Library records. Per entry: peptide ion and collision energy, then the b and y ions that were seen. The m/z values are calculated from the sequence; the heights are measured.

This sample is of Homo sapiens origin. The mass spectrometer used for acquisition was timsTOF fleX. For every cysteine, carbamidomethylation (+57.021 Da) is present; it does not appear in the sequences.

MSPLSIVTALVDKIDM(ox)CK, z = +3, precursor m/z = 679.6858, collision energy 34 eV
{861.462, 42} y15 2+
{909.989, 69} y16 2+
{925.412, 100} y7
{953.505, 100} y17 2+
{1024.480, 75} y8

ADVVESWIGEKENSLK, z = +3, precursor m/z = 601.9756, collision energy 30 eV
{809.428, 72} y14 2+
{847.452, 14} y7
{866.941, 29} y15 2+
{900.446, 58} b8
{904.473, 100} y8
{1017.557, 33} y9

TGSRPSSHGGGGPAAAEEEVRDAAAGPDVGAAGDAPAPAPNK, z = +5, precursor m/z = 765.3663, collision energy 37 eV
{618.323, 56} y14 2+
{880.452, 48} y9
{924.428, 19} b10
{937.474, 19} y10
{1008.511, 19} y11
{1038.471, 100} b12
{1053.483, 74} b22 2+

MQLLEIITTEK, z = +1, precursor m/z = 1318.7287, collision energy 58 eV
{841.485, 55} b7
{942.533, 37} b8
{946.546, 63} y8
{1043.581, 33} b9
{1059.630, 100} y9
{1187.688, 16} y10

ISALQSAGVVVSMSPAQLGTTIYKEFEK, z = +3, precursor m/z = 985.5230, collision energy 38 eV
{856.449, 49} y15 2+
{921.969, 89} y16 2+
{926.531, 12} b10
{965.485, 61} y17 2+
{1015.019, 36} y18 2+
{1025.599, 9} b11
{1057.556, 44} y8
{1064.553, 100} y19 2+
{1112.631, 40} b12
{1114.088, 30} y20 2+
{1142.598, 37} y21 2+
{1178.117, 49} y22 2+
{1215.626, 52} y10
{1221.633, 24} y23 2+
{1404.728, 28} b27 2+

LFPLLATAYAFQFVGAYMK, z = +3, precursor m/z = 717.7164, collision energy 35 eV
{569.275, 58} y5
{943.471, 33} y8
{1061.603, 97} b10
{1208.671, 100} b11

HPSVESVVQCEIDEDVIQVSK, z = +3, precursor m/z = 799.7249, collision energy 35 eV
{717.843, 13} y12 2+
{781.872, 17} y13 2+
{831.406, 11} y14 2+
{835.431, 8} b8
{862.875, 30} b15 2+
{880.940, 5} y15 2+
{912.409, 24} b16 2+
{917.494, 15} y8
{924.456, 21} y16 2+
{963.489, 32} b9
{968.951, 25} b17 2+
{1032.521, 100} y9
{1032.981, 10} b18 2+
{1082.515, 29} b19 2+
{1145.605, 17} y10
{1274.647, 20} y11
{1562.737, 11} y13

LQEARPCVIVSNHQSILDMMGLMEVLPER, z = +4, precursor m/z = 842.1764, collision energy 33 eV
{855.414, 13} b7
{873.450, 32} y7
{986.534, 28} y8
{1031.031, 41} b18 2+
{1043.555, 62} y9
{1096.551, 100} b19 2+

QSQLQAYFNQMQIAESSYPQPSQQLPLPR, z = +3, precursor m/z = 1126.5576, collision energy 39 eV
{819.400, 20} b7
{899.460, 72} y16 2+
{966.468, 38} b8
{1035.595, 14} y9
{1149.581, 100} y20 2+

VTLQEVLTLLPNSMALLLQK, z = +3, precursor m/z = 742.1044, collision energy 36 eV
{884.509, 78} b8
{903.533, 50} y8
{997.593, 85} b9
{1017.576, 100} y9
{1114.629, 28} y10

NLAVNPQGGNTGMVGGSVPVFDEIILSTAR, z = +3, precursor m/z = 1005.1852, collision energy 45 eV
{902.531, 51} y8
{965.480, 52} b10
{1017.557, 86} y9
{1066.528, 25} b11
{1123.549, 100} b12
{1164.626, 13} y10

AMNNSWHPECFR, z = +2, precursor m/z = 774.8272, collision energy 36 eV
{611.261, 91} y4
{704.282, 100} b6
{708.313, 86} y5
{841.341, 27} b7
{845.372, 35} y6
{1031.452, 84} y7
{1067.436, 26} b9

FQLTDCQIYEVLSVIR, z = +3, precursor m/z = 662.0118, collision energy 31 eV
{815.499, 29} y7
{893.382, 42} b7
{918.980, 51} y15 2+
{978.562, 100} y8
{1006.466, 24} b8
{1091.646, 18} y9